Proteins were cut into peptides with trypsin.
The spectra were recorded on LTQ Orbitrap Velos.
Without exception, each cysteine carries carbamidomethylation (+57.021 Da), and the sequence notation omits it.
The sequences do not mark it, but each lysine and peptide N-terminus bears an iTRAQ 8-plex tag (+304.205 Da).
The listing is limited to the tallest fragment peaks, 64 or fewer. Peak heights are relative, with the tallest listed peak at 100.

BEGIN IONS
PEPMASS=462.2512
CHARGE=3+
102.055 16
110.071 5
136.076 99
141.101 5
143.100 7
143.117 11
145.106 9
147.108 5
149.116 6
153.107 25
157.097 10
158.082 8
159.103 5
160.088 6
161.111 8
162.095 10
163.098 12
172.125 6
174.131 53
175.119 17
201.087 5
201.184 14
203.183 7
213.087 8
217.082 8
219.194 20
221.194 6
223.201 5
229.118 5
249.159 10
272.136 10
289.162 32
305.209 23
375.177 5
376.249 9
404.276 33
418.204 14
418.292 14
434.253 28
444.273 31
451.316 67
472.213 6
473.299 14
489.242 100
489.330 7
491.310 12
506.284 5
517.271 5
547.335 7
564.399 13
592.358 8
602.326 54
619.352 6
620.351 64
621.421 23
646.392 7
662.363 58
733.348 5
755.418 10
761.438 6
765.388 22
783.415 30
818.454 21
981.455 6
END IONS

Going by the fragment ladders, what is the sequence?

The uncharged mass of the precursor at m/z 462.2512 (3+) is 1383.732 Da.

y ladder as read from the C-terminus, with water plus a proton (19.018) as the base:
y1 175.119: +156.101 = R
y2 289.162: +114.043 = N
y3 418.204: +129.042 = E
y4 489.242: +71.038 = A
y5 602.326: +113.084 = L/I
y6 765.388: +163.062 = Y
y8 981.455: +216.067 = possibly D + T, or E + S
The gap from the last y ion to the whole peptide (MH+) is 403.28, which corresponds to V with the terminal +304.21

b ladder as read from the N-terminus, with a proton (1.007) as the base:
b1 404.276: +403.269 = V with the terminal +304.21
b2 491.310: +87.034 = S
b3 620.351: +129.041 = E
b4 783.415: +163.064 = Y

Match = VSEYIAENR, mass (calc.) = 1383.730 Da. The mass differences alone cannot distinguish L from I.

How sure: confident
Ion assignments: 175.119 y1 | 289.162 y2 | 418.204 y3 | 489.242 y4 | 602.326 y5 | 765.388 y6 | 981.455 y8 | 404.276 b1 | 491.310 b2 | 620.351 b3 | 783.415 b4 | 272.136 y2-NH3 | 472.213 y4-NH3 | 473.299 b2-H2O | 592.358 a3 | 755.418 a4 | 201.087 int AE | 217.082 int SE | 102.055 imm(E) | 136.076 imm(Y)